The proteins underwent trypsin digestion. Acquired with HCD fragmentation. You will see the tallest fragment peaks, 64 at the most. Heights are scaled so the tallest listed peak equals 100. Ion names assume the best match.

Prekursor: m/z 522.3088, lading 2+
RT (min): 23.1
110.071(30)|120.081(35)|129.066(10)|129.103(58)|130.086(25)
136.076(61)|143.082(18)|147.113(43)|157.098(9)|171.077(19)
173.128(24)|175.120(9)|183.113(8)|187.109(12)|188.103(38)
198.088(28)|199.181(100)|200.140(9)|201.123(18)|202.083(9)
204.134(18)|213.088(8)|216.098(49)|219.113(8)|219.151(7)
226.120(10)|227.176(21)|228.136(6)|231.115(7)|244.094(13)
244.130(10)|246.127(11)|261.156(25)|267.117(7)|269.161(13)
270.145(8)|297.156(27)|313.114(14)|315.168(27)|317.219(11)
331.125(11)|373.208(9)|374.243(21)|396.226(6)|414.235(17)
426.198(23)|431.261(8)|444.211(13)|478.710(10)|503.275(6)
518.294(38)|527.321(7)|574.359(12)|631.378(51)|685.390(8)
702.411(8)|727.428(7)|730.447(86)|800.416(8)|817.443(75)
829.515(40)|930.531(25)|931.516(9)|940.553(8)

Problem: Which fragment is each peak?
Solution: 199.181 -> a2, 817.443 -> y7, 129.103 -> y1-H2O, 147.113 -> y1, 261.156 -> y2, 930.531 -> y8, 130.086 -> y1-NH3, 374.243 -> y3, 227.176 -> b2, 313.114 -> int DQS-H2O, 444.211 -> int IDQS, 574.359 -> y5, 331.125 -> int DQS, 244.130 -> y2-NH3, 702.411 -> y6, 685.390 -> y6-NH3, 800.416 -> y7-NH3

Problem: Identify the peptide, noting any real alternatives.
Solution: {"IIDQSIINK": 0.99}

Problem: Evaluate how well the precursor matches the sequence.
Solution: The calculated value is m/z 522.3084, and the resulting error is +0.8 ppm.

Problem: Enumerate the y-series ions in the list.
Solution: y1, y2, y3, y5, y6, y7 and y8.

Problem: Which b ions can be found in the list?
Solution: b2.

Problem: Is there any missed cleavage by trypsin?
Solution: Count: 0.